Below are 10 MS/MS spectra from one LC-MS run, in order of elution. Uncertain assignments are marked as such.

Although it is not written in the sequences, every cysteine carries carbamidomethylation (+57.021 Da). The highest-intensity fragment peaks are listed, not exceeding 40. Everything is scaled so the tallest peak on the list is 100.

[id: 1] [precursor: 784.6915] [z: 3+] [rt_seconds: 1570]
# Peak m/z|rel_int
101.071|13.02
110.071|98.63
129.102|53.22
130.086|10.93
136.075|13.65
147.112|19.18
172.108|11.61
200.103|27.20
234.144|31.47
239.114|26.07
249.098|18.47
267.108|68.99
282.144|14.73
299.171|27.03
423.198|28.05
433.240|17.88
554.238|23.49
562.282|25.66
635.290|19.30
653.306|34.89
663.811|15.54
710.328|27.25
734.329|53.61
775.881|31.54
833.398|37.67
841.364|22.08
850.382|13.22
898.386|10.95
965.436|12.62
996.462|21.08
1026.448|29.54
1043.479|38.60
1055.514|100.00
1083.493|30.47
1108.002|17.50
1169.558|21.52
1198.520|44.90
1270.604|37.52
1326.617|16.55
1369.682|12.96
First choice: HQ[Deamidated]GVMVGMGQKDSYVGDEAQSK
Estimated confidence: secure
Molecular formula: C97H154N28O36S2; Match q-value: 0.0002
Peak annotations:
101.071 → Q immonium
110.071 → H immonium
129.102 → y1-H2O
130.086 → y1-NH3
136.075 → Y immonium
147.112 → y1
172.108 → internal AQ-CO
200.103 → internal AQ
234.144 → y2
239.114 → a2
249.098 → b2-H2O
267.108 → b2
423.198 → b4
433.240 → y4
554.238 → b5
562.282 → y5
635.290 → b12^2
653.306 → b6
663.811 → y12^2
710.328 → b7
734.329 → y7
833.398 → y8
841.364 → b8
850.382 → y16^2
898.386 → b9
965.436 → y18^2
996.462 → y9
1026.448 → b10
1043.479 → y20^2
1083.493 → y10
1108.002 → y21^2
1198.520 → y11
1326.617 → y12

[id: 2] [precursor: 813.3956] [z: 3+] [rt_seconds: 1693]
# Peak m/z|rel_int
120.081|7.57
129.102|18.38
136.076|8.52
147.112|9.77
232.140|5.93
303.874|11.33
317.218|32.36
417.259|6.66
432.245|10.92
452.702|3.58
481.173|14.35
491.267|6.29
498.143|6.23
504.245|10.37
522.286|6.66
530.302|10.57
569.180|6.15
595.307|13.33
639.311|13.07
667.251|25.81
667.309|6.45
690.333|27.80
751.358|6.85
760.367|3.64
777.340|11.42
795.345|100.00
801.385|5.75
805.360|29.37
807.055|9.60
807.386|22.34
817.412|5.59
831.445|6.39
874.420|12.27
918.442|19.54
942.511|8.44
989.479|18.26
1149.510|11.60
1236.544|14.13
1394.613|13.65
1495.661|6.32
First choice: FLREGPNKTGTSCALDCGAGIGR selected as M+1
Estimated confidence: secure
Molecular formula: C100H165N33O34S2; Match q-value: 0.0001
Peak annotations:
120.081 → F immonium
232.140 → y2
417.259 → b3
522.286 → b9^2
530.302 → y6
690.333 → y7
751.358 → b14-H2O^2
760.367 → b14^2
805.360 → y8
807.055 → prec-H2O^3
807.386 → prec-NH3^3
874.420 → b16^2
918.442 → y9
942.511 → b8
989.479 → y10
1149.510 → y11
1236.544 → y12
1394.613 → y14
1495.661 → y15

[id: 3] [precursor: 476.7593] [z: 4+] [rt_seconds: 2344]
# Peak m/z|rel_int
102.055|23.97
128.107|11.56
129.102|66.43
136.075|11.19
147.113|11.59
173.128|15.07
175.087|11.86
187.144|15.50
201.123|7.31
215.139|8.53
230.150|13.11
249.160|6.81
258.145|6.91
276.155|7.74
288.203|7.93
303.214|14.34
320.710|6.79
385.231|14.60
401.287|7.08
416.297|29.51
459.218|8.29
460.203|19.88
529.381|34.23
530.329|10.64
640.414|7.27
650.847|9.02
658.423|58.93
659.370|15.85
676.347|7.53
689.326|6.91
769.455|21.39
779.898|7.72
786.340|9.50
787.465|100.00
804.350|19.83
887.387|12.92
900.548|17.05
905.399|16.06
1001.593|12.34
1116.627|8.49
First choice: VTKEQW[Oxidation]DTIEELIRK
Estimated confidence: favoured
Peak annotations:
102.055 → E immonium
129.102 → y1-H2O
147.113 → y1
173.128 → a2
187.144 → internal TI-CO
201.123 → b2
215.139 → internal TI
230.150 → internal TK
258.145 → internal KE
303.214 → y2
320.710 → y5-H2O^2
385.231 → y6-H2O^2
416.297 → y3
529.381 → y4
640.414 → y5-H2O
650.847 → y10-H2O^2
658.423 → y5
769.455 → y6-H2O
787.465 → y6
900.548 → y7
1001.593 → y8
1116.627 → y9

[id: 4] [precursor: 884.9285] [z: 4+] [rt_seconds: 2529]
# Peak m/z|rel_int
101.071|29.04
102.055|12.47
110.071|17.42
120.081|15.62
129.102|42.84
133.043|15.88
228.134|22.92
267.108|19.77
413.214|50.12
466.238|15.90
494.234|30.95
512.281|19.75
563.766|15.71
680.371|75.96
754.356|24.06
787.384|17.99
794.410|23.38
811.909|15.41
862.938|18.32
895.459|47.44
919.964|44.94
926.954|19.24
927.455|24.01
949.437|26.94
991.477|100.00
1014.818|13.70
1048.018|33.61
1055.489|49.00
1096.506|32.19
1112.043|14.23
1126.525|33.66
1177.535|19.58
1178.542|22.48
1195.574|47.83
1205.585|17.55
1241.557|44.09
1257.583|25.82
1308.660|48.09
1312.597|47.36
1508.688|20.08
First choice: VQEHPASAEFVLKGETEELQAN[Deamidated]ACTNPAVHEK selected as M+2
Estimated confidence: probable
Molecular formula: C151H236N42O54S
Peak annotations:
101.071 → Q immonium
102.055 → E immonium
110.071 → H immonium
120.081 → F immonium
129.102 → y1-H2O
133.043 → C(cam) immonium
228.134 → b2
267.108 → internal EH
413.214 → y3
466.238 → a4
494.234 → b4
512.281 → y4
563.766 → y10^2
680.371 → y6
794.410 → y7
811.909 → b15^2
895.459 → y8
926.954 → b17^2
927.455 → b17^2+i
949.437 → b9
991.477 → b18^2
1048.018 → b19^2
1055.489 → y9
1096.506 → b10
1112.043 → b20^2
1126.525 → y10
1178.542 → b11-NH3
1195.574 → b11
1241.557 → y11
1308.660 → b12
1312.597 → y12

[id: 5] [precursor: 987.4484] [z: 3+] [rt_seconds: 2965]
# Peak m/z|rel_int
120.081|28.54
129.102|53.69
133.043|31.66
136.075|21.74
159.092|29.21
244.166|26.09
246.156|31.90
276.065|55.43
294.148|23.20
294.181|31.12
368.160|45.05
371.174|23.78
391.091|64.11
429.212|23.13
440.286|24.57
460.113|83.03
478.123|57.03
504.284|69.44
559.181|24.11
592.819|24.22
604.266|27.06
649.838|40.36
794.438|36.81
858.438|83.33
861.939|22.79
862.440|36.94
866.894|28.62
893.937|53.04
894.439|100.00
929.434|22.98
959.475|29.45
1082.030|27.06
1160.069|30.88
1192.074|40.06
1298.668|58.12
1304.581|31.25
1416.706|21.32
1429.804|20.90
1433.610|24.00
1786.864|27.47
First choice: CDDSVGYFVEPCIVESKDPQEPIM[Oxidation]K selected as M+2
Estimated confidence: probable
Molecular formula: C127H196N30O45S3; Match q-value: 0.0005
Peak annotations:
120.081 → F immonium
129.102 → y1-H2O
133.043 → a1
136.075 → Y immonium
276.065 → b2
294.148 → y2
368.160 → internal GYF
371.174 → internal PCI
391.091 → b3
440.286 → y4-CH4SO
460.113 → b4-H2O
478.123 → b4
504.284 → y4
559.181 → b5-H2O
794.438 → y7-CH4SO
858.438 → y7
861.939 → y15-CH4SO^2
862.440 → y15-CH4SO^2+i
893.937 → y15^2
894.439 → y15^2+i
1416.706 → y12
1786.864 → y15

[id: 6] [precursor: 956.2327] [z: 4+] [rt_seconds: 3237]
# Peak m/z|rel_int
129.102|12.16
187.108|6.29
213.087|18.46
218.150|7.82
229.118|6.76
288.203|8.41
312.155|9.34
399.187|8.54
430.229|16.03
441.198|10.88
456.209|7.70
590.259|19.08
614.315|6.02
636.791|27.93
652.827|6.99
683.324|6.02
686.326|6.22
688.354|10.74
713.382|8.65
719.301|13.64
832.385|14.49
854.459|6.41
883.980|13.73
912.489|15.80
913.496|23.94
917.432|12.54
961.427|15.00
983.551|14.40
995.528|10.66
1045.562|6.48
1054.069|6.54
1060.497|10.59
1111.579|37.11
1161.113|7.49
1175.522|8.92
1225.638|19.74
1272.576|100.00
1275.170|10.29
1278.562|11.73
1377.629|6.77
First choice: VKGDVDVSLPKLEGDLTGPSVDVEVPDVELECPDAK selected as M+1
Estimated confidence: secure
Molecular formula: C165H270N40O61S; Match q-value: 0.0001
Peak annotations:
129.102 → y1-H2O
187.108 → internal VS
213.087 → internal PD
218.150 → y2
229.118 → internal DL
312.155 → internal VPD
399.187 → internal PSVD
430.229 → y4
441.198 → internal EVPD
590.259 → y5
614.315 → b6
636.791 → y11^2
683.324 → internal PDVELE
686.326 → y12^2
713.382 → b7
719.301 → y6
832.385 → y7
883.980 → b17^2
912.489 → b18^2
913.496 → b9
961.427 → y8
995.528 → b20-H2O^2
1045.562 → b21-NH3^2
1054.069 → b21^2
1060.497 → y9
1111.579 → b22^2
1161.113 → b23^2
1175.522 → y10
1225.638 → b24^2
1272.576 → y11
1275.170 → b25^2

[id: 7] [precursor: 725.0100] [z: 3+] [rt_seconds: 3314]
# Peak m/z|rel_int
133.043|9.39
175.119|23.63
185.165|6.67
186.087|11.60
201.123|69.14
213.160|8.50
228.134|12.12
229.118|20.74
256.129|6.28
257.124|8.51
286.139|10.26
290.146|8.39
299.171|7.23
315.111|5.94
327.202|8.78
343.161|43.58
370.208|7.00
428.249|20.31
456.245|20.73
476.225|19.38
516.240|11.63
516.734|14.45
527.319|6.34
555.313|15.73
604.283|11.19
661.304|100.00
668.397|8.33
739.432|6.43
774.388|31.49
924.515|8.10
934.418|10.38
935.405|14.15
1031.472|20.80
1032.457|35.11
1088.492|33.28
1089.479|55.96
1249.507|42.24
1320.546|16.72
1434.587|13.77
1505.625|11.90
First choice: unidentified

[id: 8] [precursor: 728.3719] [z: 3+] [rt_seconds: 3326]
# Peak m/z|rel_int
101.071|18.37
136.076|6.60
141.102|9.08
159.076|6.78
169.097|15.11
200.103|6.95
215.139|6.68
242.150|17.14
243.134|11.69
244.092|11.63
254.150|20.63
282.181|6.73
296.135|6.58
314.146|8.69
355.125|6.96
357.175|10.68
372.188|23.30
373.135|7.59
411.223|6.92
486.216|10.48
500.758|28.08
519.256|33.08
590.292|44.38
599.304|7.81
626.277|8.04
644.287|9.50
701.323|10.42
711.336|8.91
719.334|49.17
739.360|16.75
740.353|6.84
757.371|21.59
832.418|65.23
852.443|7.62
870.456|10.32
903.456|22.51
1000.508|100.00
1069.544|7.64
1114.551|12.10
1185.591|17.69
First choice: GTLEDQIIQANPALEAFGN[Ammonia-loss]AK
Estimated confidence: favoured
Peak annotations:
101.071 → Q immonium
141.102 → internal PA-CO
159.076 → b2
169.097 → internal PA
200.103 → internal QA
215.139 → internal TL
242.150 → internal QI
243.134 → internal LE
244.092 → internal DQ
254.150 → b3-H2O
282.181 → internal PAL
314.146 → internal QAN
355.125 → internal EDQ-H2O
357.175 → internal DQI
372.188 → y4
373.135 → internal EDQ
411.223 → internal PALE
486.216 → internal LEDQ
500.758 → y10^2
519.256 → y5
590.292 → y6
626.277 → b6-H2O
644.287 → b6
701.323 → y7-H2O
719.334 → y7
739.360 → b7-H2O
757.371 → b7
832.418 → y8
852.443 → b8-H2O
870.456 → b8
903.456 → y9
1000.508 → y10
1069.544 → b10
1114.551 → y11
1185.591 → y12

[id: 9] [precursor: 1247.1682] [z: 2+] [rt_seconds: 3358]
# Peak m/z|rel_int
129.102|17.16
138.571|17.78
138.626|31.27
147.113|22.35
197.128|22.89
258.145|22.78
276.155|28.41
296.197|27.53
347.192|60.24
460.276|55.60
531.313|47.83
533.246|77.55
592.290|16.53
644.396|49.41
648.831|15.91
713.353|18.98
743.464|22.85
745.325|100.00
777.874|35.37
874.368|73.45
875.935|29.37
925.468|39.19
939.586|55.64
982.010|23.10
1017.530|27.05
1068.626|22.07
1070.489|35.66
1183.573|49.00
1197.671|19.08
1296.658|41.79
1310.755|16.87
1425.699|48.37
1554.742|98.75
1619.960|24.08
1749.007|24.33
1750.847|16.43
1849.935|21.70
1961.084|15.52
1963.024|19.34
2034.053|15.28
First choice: AW[Trp->Kynurenin]RDPDEPVLLEEPVVLALAEK
Estimated confidence: probable
Molecular formula: C113H181N27O36; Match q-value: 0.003
Peak annotations:
129.102 → y1-H2O
147.113 → y1
197.128 → internal PV
258.145 → y2-H2O
276.155 → y2
296.197 → internal PVV
347.192 → y3
460.276 → y4
531.313 → y5
533.246 → b4
644.396 → y6
648.831 → b11^2
713.353 → b12^2
743.464 → y7
745.325 → b6
777.874 → b13^2
874.368 → b7
875.935 → b15^2
925.468 → b16^2
939.586 → y9
982.010 → b17^2
1017.530 → b18^2
1068.626 → y10
1070.489 → b9
1183.573 → b10
1197.671 → y11
1296.658 → b11
1310.755 → y12
1425.699 → b12
1554.742 → b13
1619.960 → y15
1749.007 → y16
1849.935 → b16
1961.084 → y18
1963.024 → b17
2034.053 → b18

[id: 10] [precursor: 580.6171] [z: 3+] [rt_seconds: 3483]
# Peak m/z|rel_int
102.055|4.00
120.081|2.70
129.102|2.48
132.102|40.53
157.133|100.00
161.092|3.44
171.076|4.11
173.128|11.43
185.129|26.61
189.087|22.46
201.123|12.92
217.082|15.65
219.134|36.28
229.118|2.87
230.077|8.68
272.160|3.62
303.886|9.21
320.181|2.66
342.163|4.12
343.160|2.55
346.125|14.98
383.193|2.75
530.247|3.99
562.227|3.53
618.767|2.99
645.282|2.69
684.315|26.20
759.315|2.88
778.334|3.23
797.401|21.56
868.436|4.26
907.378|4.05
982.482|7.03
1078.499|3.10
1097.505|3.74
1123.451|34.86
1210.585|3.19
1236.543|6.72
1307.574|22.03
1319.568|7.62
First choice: AISEELDNALNDITSL, carrying a sodium ion in place of a proton (+21.982 Da) at an undetermined site
Estimated confidence: probable
Peak annotations:
102.055 → E immonium
132.102 → y1
157.133 → a2
161.092 → internal TS-CO
171.076 → internal TS-H2O
185.129 → b2
189.087 → internal TS
201.123 → y2-H2O
217.082 → internal SE
219.134 → y2
229.118 → internal LD
230.077 → internal DN
272.160 → b3
320.181 → y3
343.160 → internal LDN
346.125 → internal SEE
383.193 → b4-H2O
530.247 → b5
684.315 → y6
797.401 → y7
868.436 → y8
982.482 → y9
1097.505 → y10
1210.585 → y11
1307.574 → b12

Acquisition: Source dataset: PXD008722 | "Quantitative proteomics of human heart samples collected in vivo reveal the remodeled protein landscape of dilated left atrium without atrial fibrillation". Organism of origin: Homo sapiens. enzyme=trypsin. Measured on Q Exactive (HCD).